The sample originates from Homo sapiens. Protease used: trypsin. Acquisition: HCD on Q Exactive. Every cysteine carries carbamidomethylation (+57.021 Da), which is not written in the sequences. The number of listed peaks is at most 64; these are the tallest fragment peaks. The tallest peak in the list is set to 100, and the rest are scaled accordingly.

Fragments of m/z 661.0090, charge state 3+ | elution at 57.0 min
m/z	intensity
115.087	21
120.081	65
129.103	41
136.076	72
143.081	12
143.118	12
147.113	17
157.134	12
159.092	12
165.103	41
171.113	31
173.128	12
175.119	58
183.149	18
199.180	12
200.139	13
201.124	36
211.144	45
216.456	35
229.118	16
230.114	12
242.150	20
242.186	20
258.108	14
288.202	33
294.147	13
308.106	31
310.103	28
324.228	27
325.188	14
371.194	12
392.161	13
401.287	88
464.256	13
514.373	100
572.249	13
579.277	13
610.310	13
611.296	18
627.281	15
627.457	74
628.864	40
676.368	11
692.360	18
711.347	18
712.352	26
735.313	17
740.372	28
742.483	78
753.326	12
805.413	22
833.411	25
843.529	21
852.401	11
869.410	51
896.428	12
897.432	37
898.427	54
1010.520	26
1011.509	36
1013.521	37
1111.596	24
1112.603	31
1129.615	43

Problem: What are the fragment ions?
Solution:
mz,ion
175.119,y1 +R
288.202,y2 +L
401.287,y3 +I
514.373,y4 +I
627.457,y5 +L
742.483,y6 +D
843.529,y7 +T
1129.615,y10 +GDN
171.113,b2 +LG
242.150,b3 +A
753.326,b7
852.401,b8 +V
1111.596,y10-H2O
1112.603,y10-NH3
897.432,y16-NH3 2+
325.188,b4-H2O
572.249,b6-H2O
735.313,b7-H2O
143.118,a2
201.124,DL-CO internal
229.118,DL internal
230.114,GAT internal
136.076,Imm-Y

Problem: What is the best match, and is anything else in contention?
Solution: LGATSCYVGDNTDLIILR
Est. probability: 99%

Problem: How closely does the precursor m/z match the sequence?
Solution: The theoretical value, m/z 661.0068, yields a relative error of +3.3 ppm.

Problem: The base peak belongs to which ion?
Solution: Identity of m/z 514.373: y4 - the last 4 residues (IILR), charge 1+.